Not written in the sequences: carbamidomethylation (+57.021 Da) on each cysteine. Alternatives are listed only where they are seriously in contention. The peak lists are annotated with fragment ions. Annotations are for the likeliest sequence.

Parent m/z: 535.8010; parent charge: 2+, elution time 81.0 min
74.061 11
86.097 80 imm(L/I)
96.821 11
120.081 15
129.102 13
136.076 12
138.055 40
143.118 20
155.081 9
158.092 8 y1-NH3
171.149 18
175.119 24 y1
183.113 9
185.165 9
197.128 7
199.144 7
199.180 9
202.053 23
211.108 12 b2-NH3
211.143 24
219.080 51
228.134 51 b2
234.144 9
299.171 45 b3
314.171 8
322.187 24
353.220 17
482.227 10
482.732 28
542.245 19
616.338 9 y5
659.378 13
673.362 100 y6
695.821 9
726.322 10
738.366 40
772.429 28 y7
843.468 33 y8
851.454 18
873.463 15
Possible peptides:
- LNAVGAQLER [99%]
PTMs: none | Elemental formula: C45H79N15O15 | Explained intensity: 43% | Cleavages seen: 5 of 9

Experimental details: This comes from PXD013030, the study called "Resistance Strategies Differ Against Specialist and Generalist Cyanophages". Sample details: organism: Synechococcus; treatment: cyanophage infection. For digestion, trypsin was used. The fragmentation method was HCD, and the measurements were made on Q Exactive.